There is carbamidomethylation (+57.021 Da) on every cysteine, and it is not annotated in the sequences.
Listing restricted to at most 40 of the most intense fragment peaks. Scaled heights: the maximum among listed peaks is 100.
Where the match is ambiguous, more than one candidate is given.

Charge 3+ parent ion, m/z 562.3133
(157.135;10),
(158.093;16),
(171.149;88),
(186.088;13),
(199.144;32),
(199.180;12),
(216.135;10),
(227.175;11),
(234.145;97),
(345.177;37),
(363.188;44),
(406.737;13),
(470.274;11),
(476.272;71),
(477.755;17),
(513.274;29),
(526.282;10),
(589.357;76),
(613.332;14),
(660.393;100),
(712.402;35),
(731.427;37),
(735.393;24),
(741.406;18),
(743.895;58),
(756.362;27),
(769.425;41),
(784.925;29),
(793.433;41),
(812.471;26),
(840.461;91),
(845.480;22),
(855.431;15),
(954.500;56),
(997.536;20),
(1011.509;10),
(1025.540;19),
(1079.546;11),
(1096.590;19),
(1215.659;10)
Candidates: {"VVDRIEGANAALLESK": "very strong, 99%"}
Calculated mass: 1683.9155 Da | Mass error: +1.5 ppm | Share of listed intensity explained: 88% | Bonds covered: 12 of 15 | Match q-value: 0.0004 | From protein: Peptide-N(4)-(N-acetyl-beta-glucosaminyl)asparagine amidase (BV898_15239, A0A9X6NAG0) | Protein positions: 115-130 | Protein's organism: Hypsibius exemplaris | Order not fixed by the main ion series: D3-R4, I5-E6, S15-K16
Matched peaks:
(157.135;10) [none],
(158.093;16) [int. AN-CO],
(171.149;88) [a(2)+],
(186.088;13) [int. AN],
(199.144;32) [b(2)+],
(199.180;12) [int. LL-CO],
(216.135;10) [y(2)-H2O+],
(227.175;11) [int. LL],
(234.145;97) [y(2)+],
(345.177;37) [y(3)-H2O+],
(363.188;44) [y(3)+],
(406.737;13) [none],
(470.274;11) [b(4)+],
(476.272;71) [y(4)+],
(477.755;17) [b(9)++],
(513.274;29) [b(10)++],
(526.282;10) [none],
(589.357;76) [y(5)+],
(613.332;14) [none],
(660.393;100) [y(6)+],
(712.402;35) [b(6)+],
(731.427;37) [y(7)+],
(735.393;24) [y(14)-NH3++],
(741.406;18) [none],
(743.895;58) [y(14)++],
(756.362;27) [none],
(769.425;41) [b(7)+],
(784.925;29) [y(15)-NH3++],
(793.433;41) [y(15)++],
(812.471;26) [none],
(840.461;91) [b(8)+],
(845.480;22) [y(8)+],
(855.431;15) [none],
(954.500;56) [b(9)+],
(997.536;20) [none],
(1011.509;10) [none],
(1025.540;19) [b(10)+],
(1079.546;11) [b(11)-NH3+],
(1096.590;19) [b(11)+],
(1215.659;10) [y(12)+]

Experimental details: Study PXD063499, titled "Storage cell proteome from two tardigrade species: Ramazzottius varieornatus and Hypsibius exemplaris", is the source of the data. The study's record names Ramazzottius varieornatus and Hypsibius exemplaris. The sample: material: storage cells; treatment: starved 48 h. Proteolytic enzyme: trypsin. Fragmentation by HCD; spectra measured on Orbitrap Exploris 480.